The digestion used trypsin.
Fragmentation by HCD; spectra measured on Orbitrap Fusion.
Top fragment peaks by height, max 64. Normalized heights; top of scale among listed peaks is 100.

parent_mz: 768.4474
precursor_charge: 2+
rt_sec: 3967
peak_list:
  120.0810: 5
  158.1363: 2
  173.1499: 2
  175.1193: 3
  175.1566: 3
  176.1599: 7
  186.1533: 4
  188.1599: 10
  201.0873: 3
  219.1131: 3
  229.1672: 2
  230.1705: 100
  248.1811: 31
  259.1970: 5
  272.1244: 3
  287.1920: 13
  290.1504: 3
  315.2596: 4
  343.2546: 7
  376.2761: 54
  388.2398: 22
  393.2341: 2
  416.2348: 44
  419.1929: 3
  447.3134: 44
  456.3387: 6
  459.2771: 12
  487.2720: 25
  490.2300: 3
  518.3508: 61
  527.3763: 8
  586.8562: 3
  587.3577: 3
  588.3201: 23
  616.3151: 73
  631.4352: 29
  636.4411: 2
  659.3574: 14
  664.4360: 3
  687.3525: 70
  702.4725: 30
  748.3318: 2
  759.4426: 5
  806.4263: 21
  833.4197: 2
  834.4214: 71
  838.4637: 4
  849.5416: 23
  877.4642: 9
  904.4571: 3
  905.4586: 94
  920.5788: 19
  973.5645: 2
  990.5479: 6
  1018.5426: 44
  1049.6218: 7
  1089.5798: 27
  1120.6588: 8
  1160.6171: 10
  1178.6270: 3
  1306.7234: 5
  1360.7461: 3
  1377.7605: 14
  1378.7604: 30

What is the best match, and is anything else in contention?
[+229.1629]-GEAEAFAIAAK[+229.1629] (prob. 0.99)

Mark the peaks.
230.1705 -> whole tag, 905.4586 -> b7, 616.3151 -> b4, 834.4214 -> b6, 687.3525 -> b5, 518.3508 -> y3, 376.2761 -> y1, 447.3134 -> y2, 1018.5426 -> b8, 416.2348 -> b2, 702.4725 -> y5, 631.4352 -> y4, 1089.5798 -> b9, 487.2720 -> b3, 588.3201 -> a4, 849.5416 -> y6, 388.2398 -> a2, 806.4263 -> a6, 920.5788 -> y7, 659.3574 -> a5, 287.1920 -> b1, 459.2771 -> a3, 1160.6171 -> b10, 877.4642 -> a7, 1120.6588 -> y9, 1049.6218 -> y8, 990.5479 -> a8, 259.1970 -> a1, 759.4426 -> prec-H2O 2+, 120.0810 -> Imm-F, 290.1504 -> int AFA, 419.1929 -> int AEAF, 201.0873 -> int EA, 272.1244 -> int AEA, 219.1131 -> int AF

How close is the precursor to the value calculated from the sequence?
Against the calculated m/z of 768.4453, the error is +2.7 ppm.

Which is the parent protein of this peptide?
Flotillin-1 (Flo1, O61491), residues 323 to 333.